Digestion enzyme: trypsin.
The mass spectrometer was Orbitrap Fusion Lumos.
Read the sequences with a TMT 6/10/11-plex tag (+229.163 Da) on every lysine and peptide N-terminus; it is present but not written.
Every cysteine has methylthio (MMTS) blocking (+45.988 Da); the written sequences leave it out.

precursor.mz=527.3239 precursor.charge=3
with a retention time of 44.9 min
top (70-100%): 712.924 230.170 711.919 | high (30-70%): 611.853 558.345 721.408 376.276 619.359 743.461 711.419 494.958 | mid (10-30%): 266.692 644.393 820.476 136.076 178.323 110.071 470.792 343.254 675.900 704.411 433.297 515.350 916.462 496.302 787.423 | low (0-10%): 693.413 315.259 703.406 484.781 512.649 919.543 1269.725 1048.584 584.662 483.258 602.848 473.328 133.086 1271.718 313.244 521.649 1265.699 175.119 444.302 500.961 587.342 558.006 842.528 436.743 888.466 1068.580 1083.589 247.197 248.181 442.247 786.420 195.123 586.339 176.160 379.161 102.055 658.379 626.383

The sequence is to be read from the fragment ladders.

Precursor (3+) at m/z 527.3239: neutral mass 1578.950 Da.

b series, reading in from the N-terminus, initial value a proton (1.007):
b1 343.254: +342.247 = L/I with the terminal +229.16
b2 444.302: +101.048 = T
b3 558.345: +114.043 = N
b4 721.408: +163.063 = Y
b5 820.476: +99.068 = V
b6 919.543: +99.067 = V
b7 1048.584: +129.041 = E
From: last b ion; to: whole peptide (MH+ - H2O); difference: 513.36 = a gap that could be K(+229.16) + R

Partial sequence: LTNYVVE(513.36 Da). L is written for L/I.

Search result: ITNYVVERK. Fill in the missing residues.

513.36: RK(tmt), 513.359 by calculation
Whole peptide: calculated 1578.950 Da, measured 1578.950.

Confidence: 99%
What each peak is:
- 230.170: intact tag
- 558.345: b3
- 721.408: b4
- 376.276: y1
- 619.359: y8(2+)
- 743.461: y4-17
- 266.692: y2(2+)
- 644.393: y3-17
- 820.476: b5
- 136.076: imm. Y
- 343.254: b1
- 515.350: y2-17
- 693.413: a4
- 315.259: a1
- 919.543: b6
- 1048.584: b7
- 602.848: b8(2+)
- 521.649: prec-17(3+)
- 444.302: b2
- 842.528: y5-17
- 379.161: TNY internal
- 102.055: imm. E